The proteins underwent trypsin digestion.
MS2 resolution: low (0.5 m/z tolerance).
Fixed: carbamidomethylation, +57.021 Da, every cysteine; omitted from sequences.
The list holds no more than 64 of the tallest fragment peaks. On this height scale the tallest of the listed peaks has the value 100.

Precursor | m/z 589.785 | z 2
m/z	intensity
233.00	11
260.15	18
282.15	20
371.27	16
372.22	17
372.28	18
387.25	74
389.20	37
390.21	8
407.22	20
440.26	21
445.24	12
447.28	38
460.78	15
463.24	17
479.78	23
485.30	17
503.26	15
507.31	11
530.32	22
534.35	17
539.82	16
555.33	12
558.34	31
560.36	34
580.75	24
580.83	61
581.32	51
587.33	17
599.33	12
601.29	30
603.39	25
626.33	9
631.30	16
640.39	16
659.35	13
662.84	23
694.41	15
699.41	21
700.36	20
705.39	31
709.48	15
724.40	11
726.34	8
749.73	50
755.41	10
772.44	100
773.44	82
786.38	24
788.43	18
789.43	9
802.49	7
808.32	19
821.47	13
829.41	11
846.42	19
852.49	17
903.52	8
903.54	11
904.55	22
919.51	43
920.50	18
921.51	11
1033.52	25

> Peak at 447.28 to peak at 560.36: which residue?
The spacing of 113.08 matches leucine or isoleucine (L/I), whose residue mass is 113.08.

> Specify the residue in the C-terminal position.
That is lysine (K).

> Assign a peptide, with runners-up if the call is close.
  QMFPDINWK (98%)

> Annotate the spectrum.
- 260.15: b2
- 389.20: b3-H2O
- 407.22: b3
- 447.28: y3
- 560.36: y4
- 580.83: prec-H2O++
- 601.29: b5-H2O
- 755.41: y6-NH3
- 772.44: y6
- 829.41: b7-NH3
- 846.42: b7
- 919.51: y7
- 920.50: y7 13C
- 1033.52: y8-NH3

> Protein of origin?
Transcription factor tau 131 kDa subunit (TFC4, P33339), residues 336 to 344.

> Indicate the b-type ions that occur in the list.
b2, b3 and b7.